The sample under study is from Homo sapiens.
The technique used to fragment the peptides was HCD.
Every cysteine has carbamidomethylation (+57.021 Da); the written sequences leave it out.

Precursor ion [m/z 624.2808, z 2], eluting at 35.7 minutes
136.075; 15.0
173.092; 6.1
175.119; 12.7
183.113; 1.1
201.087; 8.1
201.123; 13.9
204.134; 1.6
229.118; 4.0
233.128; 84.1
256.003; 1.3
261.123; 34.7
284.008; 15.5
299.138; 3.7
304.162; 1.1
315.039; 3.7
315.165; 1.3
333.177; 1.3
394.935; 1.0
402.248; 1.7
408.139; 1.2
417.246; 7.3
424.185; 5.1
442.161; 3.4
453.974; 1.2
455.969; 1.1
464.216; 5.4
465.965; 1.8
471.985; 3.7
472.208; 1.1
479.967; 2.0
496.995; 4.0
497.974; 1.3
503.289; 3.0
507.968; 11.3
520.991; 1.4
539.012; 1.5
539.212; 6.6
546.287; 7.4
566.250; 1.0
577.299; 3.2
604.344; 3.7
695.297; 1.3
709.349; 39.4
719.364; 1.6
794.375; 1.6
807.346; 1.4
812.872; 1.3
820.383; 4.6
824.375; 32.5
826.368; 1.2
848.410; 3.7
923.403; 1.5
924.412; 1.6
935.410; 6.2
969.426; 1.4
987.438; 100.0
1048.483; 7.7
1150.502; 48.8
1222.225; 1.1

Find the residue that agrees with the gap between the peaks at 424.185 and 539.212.
Difference 115.027, in line with aspartate (D) (residue mass 115.027).

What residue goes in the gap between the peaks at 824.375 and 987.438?
The step is 163.063; tyrosine (Y) has residue mass 163.063 and matches it.

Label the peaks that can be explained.
mz,ion
175.119,y1 +R
304.162,y2 +E
417.246,y3 +I
546.287,y4 +E
709.349,y5 +Y
824.375,y6 +D
987.438,y7 +Y
1150.502,y8 +Y
261.123,b2 +PY
424.185,b3 +Y
539.212,b4 +D
807.346,y6-NH3
969.426,y7-H2O
233.128,a2
408.139,DYE internal
442.161,YYD internal
136.075,immonium Y

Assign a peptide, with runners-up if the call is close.
PYYDYEIER 99%

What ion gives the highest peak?
The ion y7 gives the peak at m/z 987.438; it corresponds to the last 7 residues (YDYEIER), charge 1+.

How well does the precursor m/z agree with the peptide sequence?
Taking 624.2826 as the calculated m/z, the error equals -2.9 ppm.

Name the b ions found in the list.
b2, b3 and b4.

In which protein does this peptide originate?
Zinc finger CCCH domain-containing protein 18 (ZC3H18, Q86VM9), residues 370 to 378.